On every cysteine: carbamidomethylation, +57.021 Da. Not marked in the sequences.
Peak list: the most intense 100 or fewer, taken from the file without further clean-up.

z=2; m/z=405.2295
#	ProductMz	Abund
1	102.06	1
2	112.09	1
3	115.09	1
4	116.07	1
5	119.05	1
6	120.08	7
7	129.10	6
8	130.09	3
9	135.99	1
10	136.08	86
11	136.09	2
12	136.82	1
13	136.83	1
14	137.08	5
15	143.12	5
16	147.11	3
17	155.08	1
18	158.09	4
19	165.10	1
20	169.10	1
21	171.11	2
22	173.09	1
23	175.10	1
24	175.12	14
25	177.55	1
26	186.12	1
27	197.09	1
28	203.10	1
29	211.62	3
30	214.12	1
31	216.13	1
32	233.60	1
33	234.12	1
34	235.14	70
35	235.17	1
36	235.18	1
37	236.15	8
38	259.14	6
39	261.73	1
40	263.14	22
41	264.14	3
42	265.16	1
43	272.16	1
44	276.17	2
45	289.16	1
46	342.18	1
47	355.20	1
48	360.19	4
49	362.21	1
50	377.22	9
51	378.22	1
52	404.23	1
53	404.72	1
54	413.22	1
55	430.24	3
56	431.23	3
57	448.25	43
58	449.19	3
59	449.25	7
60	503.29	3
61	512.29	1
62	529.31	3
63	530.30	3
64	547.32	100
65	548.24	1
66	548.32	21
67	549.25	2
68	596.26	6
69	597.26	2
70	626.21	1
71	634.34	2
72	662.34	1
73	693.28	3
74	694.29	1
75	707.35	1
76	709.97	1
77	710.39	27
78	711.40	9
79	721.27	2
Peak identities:
| m/z | ion |
|---|---|
| 112.09 | Imm-R-NH3 |
| 136.08 | Imm-Y |
| 143.12 | internal-VA-CO |
| 155.08 | internal-AT-H2O |
| 158.09 | y1-NH3 |
| 171.11 | internal-VA |
| 173.09 | internal-AT |
| 175.12 | y1 |
| 203.10 | internal-TT |
| 235.14 | a2 |
| 236.15 | a2 13C |
| 259.14 | y2-NH3 |
| 263.14 | b2 |
| 264.14 | b2 13C |
| 265.16 | y5-H2O++ |
| 272.16 | internal-VAT |
| 276.17 | y2 |
| 360.19 | y3-NH3 |
| 362.21 | b3 |
| 377.22 | y3 |
| 378.22 | y3 13C |
| 430.24 | y4-H2O |
| 431.23 | y4-NH3 |
| 448.25 | y4 |
| 449.25 | y4 13C |
| 529.31 | y5-H2O |
| 530.30 | y5-NH3 |
| 547.32 | y5 |
| 548.32 | y5 13C |
| 710.39 | y6 |
| 711.40 | y6 13C |
Sequence: VYVATTR (99%)
PTMs: none
Molecular formula: C36H60N10O11
Theoretical neutral mass: 808.4443 Da
Explained intensity: 86%
Backbone bonds with an ion: 6 of 6
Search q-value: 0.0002
From protein: Spore cortex-lytic enzyme pre-pro-form (sleC, Q188Z5)
Species: Clostridioides difficile
Order taken from the database: none

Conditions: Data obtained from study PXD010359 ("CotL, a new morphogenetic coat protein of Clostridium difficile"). Origin (species): Clostridioides difficile 630. Recorded for this sample: strain: 630; material: spores; extract: total spore proteins, urea 8 M. The proteins had been digested by trypsin. The spectra come from Q Exactive HF, and fragmentation was by HCD.